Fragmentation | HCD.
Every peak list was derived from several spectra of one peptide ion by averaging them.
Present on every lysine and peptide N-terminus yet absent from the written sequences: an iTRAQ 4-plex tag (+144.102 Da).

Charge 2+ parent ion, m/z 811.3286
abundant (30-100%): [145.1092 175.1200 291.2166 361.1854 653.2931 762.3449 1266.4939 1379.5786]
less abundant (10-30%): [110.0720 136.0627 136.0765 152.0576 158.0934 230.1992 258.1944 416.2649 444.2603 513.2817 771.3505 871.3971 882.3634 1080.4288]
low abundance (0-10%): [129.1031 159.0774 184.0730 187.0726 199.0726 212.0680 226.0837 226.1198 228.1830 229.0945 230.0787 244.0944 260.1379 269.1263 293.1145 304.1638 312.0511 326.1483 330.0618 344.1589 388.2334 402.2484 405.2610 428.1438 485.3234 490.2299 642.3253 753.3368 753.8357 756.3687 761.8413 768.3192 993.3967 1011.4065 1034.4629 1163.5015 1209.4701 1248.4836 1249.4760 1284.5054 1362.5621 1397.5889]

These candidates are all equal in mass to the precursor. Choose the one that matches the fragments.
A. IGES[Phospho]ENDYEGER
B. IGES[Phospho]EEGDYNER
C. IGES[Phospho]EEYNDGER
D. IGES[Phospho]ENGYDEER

Option A.

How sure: 0.99
Annotated peaks: 762.3449 -> p-H3PO4++, 145.1092 -> cleaved tag, 653.2931 -> y5+, 1266.4939 -> y11-H3PO4+, 175.1200 -> y1+, 361.1854 -> y3+, 136.0765 -> imm(Y), 871.3971 -> b7-H3PO4+, 444.2603 -> b3+, 230.1992 -> a1+, 258.1944 -> b1+, 1080.4288 -> y9-H3PO4+, 513.2817 -> b4-H3PO4+, 882.3634 -> y7+, 158.0934 -> y1-NH3+, 416.2649 -> a3+, 344.1589 -> y3-NH3+, 1011.4065 -> y8+, 230.0787 -> internal-ND, 187.0726 -> internal-GE, 642.3253 -> b5-H3PO4+, 1209.4701 -> y10-H3PO4+, 756.3687 -> b6-H3PO4+, 768.3192 -> y6+, 490.2299 -> y4+, 226.0837 -> internal-EN-H2O, 1163.5015 -> b9-H3PO4+, 244.0944 -> internal-EN, 159.0774 -> internal-GE-CO, 1034.4629 -> b8-H3PO4+, 293.1145 -> internal-YE, 304.1638 -> y2+, 993.3967 -> y8-H2O+